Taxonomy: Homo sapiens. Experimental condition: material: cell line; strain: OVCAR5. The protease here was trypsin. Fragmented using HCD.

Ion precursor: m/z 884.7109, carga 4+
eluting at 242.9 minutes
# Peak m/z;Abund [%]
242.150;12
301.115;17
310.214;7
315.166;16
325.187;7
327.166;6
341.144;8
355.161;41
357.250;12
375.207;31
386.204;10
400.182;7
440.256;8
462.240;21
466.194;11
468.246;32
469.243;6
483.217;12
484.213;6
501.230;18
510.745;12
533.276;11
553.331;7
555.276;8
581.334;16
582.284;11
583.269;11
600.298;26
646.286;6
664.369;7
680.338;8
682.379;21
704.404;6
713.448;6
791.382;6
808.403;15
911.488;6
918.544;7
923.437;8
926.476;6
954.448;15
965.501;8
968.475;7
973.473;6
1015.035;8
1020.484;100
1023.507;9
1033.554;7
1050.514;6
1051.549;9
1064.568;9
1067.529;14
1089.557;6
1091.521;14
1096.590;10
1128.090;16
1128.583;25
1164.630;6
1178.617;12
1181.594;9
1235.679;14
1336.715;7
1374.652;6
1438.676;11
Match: SLNADVPEQLITPLVSLGHISM(ox)LAPDQFASPMK
Probability: 99%
Chemical formula: C157H255N39O49S2; Precursor error: +1.2 ppm
Interpreted peaks: internal-QL = 242.150; internal-NAD = 301.115; internal-PLV = 310.214; b(3) = 315.166; internal-PDQ = 341.144; internal-PEQ = 355.161; y(3) = 375.207; b(4) = 386.204; internal-NADV = 400.182; y(4) = 462.240; internal-PEQL = 468.246; b(5)-H2O = 483.217; b(5) = 501.230; y(9)²⁺ = 510.745; y(5) = 533.276; internal-PEQLI = 581.334; b(6)-H2O = 582.284; b(6)-NH3 = 583.269; b(6) = 600.298; internal-PDQFAS = 646.286; y(6) = 680.338; internal-PEQLIT = 682.379; y(7)-NH3 = 791.382; y(7) = 808.403; y(8) = 923.437; b(9) = 954.448; y(18)²⁺ = 973.473; y(9) = 1020.484; b(10)-NH3 = 1050.514; b(10) = 1067.529; y(10) = 1091.521; y(21)²⁺ = 1128.090; y(21)²⁺ iso1 = 1128.583; y(22)²⁺ = 1178.617; y(13) = 1438.676